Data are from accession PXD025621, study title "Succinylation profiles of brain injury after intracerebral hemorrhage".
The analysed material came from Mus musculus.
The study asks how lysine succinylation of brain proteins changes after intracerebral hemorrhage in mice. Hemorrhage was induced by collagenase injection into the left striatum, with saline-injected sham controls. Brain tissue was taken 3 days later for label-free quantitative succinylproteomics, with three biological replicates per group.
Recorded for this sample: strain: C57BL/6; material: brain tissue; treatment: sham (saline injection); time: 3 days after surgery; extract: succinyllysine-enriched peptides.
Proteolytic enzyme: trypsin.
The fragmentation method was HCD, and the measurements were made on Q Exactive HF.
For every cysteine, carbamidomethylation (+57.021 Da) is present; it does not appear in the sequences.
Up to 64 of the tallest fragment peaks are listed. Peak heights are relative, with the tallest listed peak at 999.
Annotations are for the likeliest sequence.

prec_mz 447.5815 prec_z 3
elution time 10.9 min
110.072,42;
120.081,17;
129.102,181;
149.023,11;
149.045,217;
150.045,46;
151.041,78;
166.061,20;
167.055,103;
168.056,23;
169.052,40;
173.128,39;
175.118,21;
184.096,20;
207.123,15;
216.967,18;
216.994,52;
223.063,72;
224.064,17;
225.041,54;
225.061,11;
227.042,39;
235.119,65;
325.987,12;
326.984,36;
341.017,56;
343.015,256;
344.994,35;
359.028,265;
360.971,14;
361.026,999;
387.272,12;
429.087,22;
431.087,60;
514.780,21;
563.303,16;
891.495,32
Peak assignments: 175.118 y1 +R; 387.272 y3 +LV; 891.495 y6 +FEK(+100.02); 514.780 y7++ +H; 563.303 y8++ +P; 110.072 immonium H; 120.081 immonium F
Top hit: SKPHFEK(+100.02)LVR (fairly confident)
Mods: succinylation on K7
Elemental formula: C61H97N17O17
Error: -1.6 ppm
Bond coverage: 5 of 9
From protein: Kynurenine--oxoglutarate transaminase 3 (Kyat3, Q71RI9)
Taxon: Mus musculus
Measured neutral mass: 1339.723 Da
Residues the ladder does not order: S1-K2, F5-K7, L8-V9